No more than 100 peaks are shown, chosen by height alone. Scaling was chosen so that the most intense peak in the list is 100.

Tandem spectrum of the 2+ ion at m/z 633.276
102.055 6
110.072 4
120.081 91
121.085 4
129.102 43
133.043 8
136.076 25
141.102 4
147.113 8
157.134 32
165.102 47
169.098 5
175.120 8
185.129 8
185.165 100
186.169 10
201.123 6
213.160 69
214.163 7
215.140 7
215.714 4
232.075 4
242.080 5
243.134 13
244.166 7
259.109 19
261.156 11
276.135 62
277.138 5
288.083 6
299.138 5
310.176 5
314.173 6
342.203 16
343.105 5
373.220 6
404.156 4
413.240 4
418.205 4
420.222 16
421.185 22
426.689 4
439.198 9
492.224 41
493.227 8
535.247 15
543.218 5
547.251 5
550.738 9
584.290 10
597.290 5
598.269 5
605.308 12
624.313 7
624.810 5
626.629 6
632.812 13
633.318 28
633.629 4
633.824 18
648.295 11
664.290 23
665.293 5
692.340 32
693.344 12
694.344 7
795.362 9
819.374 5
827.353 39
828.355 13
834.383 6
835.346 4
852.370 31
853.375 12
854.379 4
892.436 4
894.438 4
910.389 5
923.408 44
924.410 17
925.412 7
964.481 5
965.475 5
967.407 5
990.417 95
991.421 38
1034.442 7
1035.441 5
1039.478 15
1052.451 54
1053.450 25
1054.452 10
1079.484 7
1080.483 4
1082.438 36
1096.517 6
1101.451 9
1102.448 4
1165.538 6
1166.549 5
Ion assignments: 175.12: y1 +R, 420.22: y4 +TSG, 535.25: y5 +D, 664.29: y6 +E, 827.35: y7 +Y, 990.42: y8 +Y, 276.14: b2 +FQ, 439.20: b3 +Y, 1101.45: y9-NH3, 550.74: y9-H2O²⁺, 259.11: b2-NH3, 421.19: b3-H2O, 102.06: Imm-E, 120.08: Imm-F, 136.08: Imm-Y, 121.09: Imm-F 13C, 277.14: b2 13C, 665.29: y6 13C, 828.36: y7 13C, 991.42: y8 13C, 1102.45: y9-NH3 13C
Peptide candidates:
- FQYYEDTSGR - 0.99
Modifications: none | Chemical formula: C56H76N14O20 | Calculated monoisotopic mass: 1264.5360 Da | Share of listed intensity explained: 33% | Protein: Integrin beta-3 (Itgb3, O54890) | Species: Mus musculus | Residues whose order the peaks leave open: F1-Q2, T7-G9
Likely co-fragmented peptide: ALDGDFTEENR (2+, m/z 633.78): 185.13: b2, 418.21: y3, 547.25: y4, 648.30: y5, 795.36: y6, 910.39: y7, 967.41: y8, 1082.44: y9

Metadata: The material is from Mus musculus. Sample conditions: genotype: wild type; health: healthy. The digestion used trypsin. Instrument: Q Exactive HF-X; fragmentation: HCD.